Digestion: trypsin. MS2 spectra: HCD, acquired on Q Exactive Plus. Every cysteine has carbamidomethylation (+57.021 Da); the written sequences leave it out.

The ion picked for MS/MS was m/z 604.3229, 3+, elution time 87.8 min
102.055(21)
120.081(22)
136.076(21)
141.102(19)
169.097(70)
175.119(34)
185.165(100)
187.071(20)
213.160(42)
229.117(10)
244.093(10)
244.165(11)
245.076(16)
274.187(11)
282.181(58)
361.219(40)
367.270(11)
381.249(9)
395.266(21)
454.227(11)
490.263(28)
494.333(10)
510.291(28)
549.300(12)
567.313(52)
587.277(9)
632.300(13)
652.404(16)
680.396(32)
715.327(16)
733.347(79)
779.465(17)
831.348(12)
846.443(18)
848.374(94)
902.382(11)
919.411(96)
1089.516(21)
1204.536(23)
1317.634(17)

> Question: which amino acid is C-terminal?
R (arginine).

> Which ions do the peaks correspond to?
imm E	102.055
int PA-CO	141.102
int PA	169.097
y1+	175.119
a2+	185.165
int AD	187.071
b2+	213.160
int LD	229.117
int EN	244.093
int DE	245.076
y2+	274.187
int LPA	282.181
y3+	361.219
b4+	381.249
int LPAI	395.266
y4+	490.263
b5+	494.333
int PAILD	510.291
int PAILDG	567.313
y5-NH3+	587.277
y6+	733.347
b8+	779.465
y7-NH3+	831.348
y7+	848.374
y8-NH3+	902.382
y8+	919.411
y10+	1089.516
y11+	1204.536
y12+	1317.634

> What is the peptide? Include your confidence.
VLPAILDGLADENESVR (0.99)

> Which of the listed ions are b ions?
b2, b4, b5 and b8.

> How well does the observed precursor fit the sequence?
The error is -0.2 ppm, given a calculated m/z of 604.3230.

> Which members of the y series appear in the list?
y1, y2, y3, y4, y6, y7, y8, y10, y11 and y12.

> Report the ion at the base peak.
You are looking at a2+ at m/z 185.165, which corresponds to the first 2 residues (VL), charge 1+, minus CO.